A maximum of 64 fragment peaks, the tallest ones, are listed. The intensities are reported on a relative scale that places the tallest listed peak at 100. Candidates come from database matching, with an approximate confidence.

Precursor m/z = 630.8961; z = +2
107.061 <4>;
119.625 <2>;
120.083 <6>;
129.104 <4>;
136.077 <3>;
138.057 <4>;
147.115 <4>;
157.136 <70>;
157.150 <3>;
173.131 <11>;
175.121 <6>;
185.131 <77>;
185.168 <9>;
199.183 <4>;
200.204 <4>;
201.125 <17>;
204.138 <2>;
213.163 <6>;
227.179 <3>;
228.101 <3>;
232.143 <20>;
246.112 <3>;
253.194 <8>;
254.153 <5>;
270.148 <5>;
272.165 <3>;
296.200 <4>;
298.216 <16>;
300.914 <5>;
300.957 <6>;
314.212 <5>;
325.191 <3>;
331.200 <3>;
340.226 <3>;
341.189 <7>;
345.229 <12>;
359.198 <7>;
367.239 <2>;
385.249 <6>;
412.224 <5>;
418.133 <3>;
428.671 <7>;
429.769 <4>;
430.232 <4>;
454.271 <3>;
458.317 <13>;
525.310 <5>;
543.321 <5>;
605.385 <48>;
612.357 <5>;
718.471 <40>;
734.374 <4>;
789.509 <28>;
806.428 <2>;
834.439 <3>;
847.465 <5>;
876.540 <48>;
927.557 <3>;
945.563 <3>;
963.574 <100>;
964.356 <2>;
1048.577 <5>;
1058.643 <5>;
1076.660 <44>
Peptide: ALLSSAIFLIGR
Certainty: 99%
Modified residues: none | Molecular formula: C59H101N15O15 | Monoisotopic mass: 1259.7602 Da | Bonds covered: 10 of 11 | Peptide ends: one end was not made by the enzyme
Explained peaks:
mz,ion
120.083,imm. F
157.136,a2
173.131,int(LS-CO)
175.121,y1
185.131,b2
199.183,int(LL-CO)
201.125,int(LS)
227.179,int(LL)
228.101,int(SSA-H2O)
232.143,y2
246.112,int(SSA)
254.153,int(SAI-H2O)
272.165,int(SAI)
296.200,int(LLS-H2O)
298.216,b3
314.212,int(LLS)
345.229,y3
359.198,int(LSSA)
367.239,b4-H2O
385.249,b4
429.769,y8-H2O(2+)
454.271,b5-H2O
458.317,y4
525.310,b6-H2O
543.321,b6
605.385,y5
718.471,y6
789.509,y7
876.540,y8
945.563,y9-H2O
963.574,y9
1058.643,y10-H2O
1076.660,y10

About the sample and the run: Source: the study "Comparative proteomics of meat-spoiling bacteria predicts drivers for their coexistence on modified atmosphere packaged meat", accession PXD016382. Conditions of this sample: material: bacterial cells; medium: meat simulation medium; time: exponential growth phase. Proteins were proteolysed with trypsin. Instrument: Q Exactive HF-X (fragmentation by HCD).